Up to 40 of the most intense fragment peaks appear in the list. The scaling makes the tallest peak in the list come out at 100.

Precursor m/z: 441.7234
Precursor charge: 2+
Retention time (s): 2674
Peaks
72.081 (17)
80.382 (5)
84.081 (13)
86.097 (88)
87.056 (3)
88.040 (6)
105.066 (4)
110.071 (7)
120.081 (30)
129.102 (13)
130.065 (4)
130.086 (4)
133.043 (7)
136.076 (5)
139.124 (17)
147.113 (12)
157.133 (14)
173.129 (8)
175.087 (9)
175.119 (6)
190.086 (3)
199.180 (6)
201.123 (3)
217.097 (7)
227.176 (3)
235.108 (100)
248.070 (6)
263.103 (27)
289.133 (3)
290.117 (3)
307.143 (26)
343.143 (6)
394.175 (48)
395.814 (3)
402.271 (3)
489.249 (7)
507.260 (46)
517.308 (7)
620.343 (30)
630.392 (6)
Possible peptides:
1. DFILSC(cam)K [very high, 99%]
Precursor mass error: +0.6 ppm
Explained intensity: 80%
Bond coverage: 5 of 6
Precursor neutral mass: 881.432 Da
Residues whose order the peaks leave open: D1-F2
Peak labels:
| m/z | ion |
|---|---|
| 147.113 | y(1) |
| 307.143 | y(2) |
| 394.175 | y(3) |
| 507.260 | y(4) |
| 620.343 | y(5) |
| 263.103 | b(2) |
| 129.102 | y(1)-18 |
| 130.086 | y(1)-17 |
| 289.133 | y(2)-18 |
| 290.117 | y(2)-17 |
| 489.249 | y(4)-18 |
| 88.040 | a(1) |
| 235.108 | a(2) |
| 173.129 | int(LS-28) |
| 199.180 | int(IL-28) |
| 201.123 | int(LS) |
| 227.176 | int(IL) |
| 248.070 | int(SC(cam)) |
| 84.081 | imm K-17 |
| 86.097 | imm L/I |
| 120.081 | imm F |
| 133.043 | imm C(cam) |

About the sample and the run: The sample derives from Schistosoma mansoni. Recorded for this sample: material: esophageal fragment; time: adult, 45 days after mouse infection. The protease here was trypsin.